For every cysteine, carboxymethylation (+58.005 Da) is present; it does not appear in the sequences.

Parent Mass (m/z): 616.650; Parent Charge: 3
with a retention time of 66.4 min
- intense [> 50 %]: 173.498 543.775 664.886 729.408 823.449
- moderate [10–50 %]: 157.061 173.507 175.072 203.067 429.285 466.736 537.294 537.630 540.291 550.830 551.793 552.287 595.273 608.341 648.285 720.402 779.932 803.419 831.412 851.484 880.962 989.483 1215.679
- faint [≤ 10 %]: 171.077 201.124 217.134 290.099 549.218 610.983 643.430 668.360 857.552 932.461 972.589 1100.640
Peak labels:
643.430	y5
429.285	y7++ +TI
972.589	y8 +D
550.830	y9++ +Q
1215.679	y10 +D
608.341	y10++
664.886	y11++ +I
729.408	y12++ +E
779.932	y13++ +T
823.449	y14++ +S
880.962	y15++ +D
203.067	b2 +SD
290.099	b3 +S
720.402	y12-H2O++
175.072	a2
610.983	precursor-NH3+++
Peptide call: SDSTEIDQDTINRIIK (prob. 99%)
Modified residues: none
Molecular formula: C76H130N22O31
Intensity explained: 54%
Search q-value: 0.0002
Neutral mass: 1846.928 Da

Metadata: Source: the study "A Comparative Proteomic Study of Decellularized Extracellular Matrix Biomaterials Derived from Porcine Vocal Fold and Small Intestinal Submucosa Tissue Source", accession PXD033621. The biological material was derived from Sus scrofa. The sample: material: small intestinal submucosa; treatment: decellularized (commercial). Peptides were generated by digestion with trypsin. The peptides were measured on Orbitrap Fusion.